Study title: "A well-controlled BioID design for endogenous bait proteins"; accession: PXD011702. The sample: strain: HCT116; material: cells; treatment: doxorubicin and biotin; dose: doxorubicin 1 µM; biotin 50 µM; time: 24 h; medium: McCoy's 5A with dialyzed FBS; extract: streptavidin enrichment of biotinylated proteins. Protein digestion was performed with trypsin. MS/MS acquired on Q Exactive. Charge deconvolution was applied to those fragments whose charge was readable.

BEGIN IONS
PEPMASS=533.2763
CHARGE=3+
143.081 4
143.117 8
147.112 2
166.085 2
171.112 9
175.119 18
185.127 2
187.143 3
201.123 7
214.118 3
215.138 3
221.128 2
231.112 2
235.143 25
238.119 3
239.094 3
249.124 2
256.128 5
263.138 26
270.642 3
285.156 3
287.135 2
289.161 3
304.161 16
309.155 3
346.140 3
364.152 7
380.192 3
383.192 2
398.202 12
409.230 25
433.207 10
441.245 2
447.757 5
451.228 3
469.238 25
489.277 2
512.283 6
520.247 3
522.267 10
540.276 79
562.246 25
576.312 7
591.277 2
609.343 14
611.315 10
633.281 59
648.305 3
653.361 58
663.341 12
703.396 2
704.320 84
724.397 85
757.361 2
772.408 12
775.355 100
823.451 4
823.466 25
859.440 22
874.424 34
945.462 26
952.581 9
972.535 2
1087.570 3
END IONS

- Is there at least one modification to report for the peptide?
  No modification to report.

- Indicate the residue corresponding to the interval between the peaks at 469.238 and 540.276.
  The match is alanine (A): gap 71.038, residue mass 71.037.

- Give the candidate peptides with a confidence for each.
  PSAAAAAIAVAAAEEER (confidence 0.99)

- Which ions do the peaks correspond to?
  y1 = 175.12, y2 = 304.16, y3 = 433.21, y4 = 562.25, y5 = 633.28, y6 = 704.32, y7 = 775.36, y8 = 874.42, y9 = 945.46, b3 = 256.13, b5 = 398.20, b6 = 469.24, b7 = 540.28, b8 = 653.36, b9 = 724.40, b10 = 823.47, y2-NH3 = 287.14, y14-NH3++ = 663.34, b3-H2O = 238.12, b4-H2O = 309.16, b5-H2O = 380.19, b6-H2O = 451.23, b7-H2O = 522.27, a6 = 441.25, a7 = 512.28, internal AA = 143.08, internal AV-CO = 143.12, internal AV = 171.11, internal AI = 185.13, internal AAA = 214.12, internal AAAA = 285.16

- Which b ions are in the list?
  b3, b5, b6, b7, b8, b9 and b10.

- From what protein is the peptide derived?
  U3 small nucleolar RNA-associated protein 18 homolog (UTP18, Q9Y5J1), residues 54 to 70.

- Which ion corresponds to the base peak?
  The annotation at m/z 775.355 is y7, which stands for the last 7 residues (AAAEEER), charge 1+.

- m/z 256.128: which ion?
  It is b3 at m/z 256.128: the first 3 residues (PSA), charge 1+.